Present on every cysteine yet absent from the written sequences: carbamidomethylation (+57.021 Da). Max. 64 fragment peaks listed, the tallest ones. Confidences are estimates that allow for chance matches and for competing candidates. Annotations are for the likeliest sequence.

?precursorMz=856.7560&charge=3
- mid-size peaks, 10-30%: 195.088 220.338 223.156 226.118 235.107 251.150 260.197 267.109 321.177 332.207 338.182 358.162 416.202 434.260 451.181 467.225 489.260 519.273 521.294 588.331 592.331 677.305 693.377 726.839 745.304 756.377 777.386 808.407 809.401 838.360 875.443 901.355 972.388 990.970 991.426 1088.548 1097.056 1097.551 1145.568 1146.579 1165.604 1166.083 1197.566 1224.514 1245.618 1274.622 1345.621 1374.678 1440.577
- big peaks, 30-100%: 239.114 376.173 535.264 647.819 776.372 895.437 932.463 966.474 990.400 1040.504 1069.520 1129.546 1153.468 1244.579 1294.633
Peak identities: 519.273 (y4); 776.372 (y7 +GAE); 875.443 (y8 +V); 932.463 (y9 +G); 1069.520 (y10 +H); 535.264 (y10^2); 1294.633 (y12 +PQ); 647.819 (y12^2); 990.970 (y18^2); 1040.504 (y19^2 +V); 1097.056 (y20^2 +L); 777.386 (y21^3 +H); 239.114 (b2 +TH); 376.173 (b3 +H); 489.260 (b4 +L); 588.331 (b5 +V); 1088.548 (b10); 1274.622 (b11 +W); 358.162 (b3-18); 1097.551 (y20^2 isotope)
Candidate sequences:
* THHLVTVENGWPQHGVGAEICAR (prob. 99%)
Modified residues: only the fixed ones | Precursor error: +0.4 ppm | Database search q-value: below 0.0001 | Protein: Pyruvate dehydrogenase E1 component subunit beta, mitochondrial (Pdhb, Q7K5K3) | Location: 282-304 | Species: Drosophila melanogaster | Neutral mass: 2567.246 Da | Residues the ladder does not order: T1-H2, T6-G10, P12-Q13, G17-E19, I20-R23

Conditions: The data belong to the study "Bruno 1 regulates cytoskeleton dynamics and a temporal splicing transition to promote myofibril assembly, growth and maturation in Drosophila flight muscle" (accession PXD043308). Origin (species): Drosophila melanogaster. Recorded for this sample: material: flight muscle. Proteolysis was carried out with trypsin. Run on Q Exactive HF, fragmented with HCD.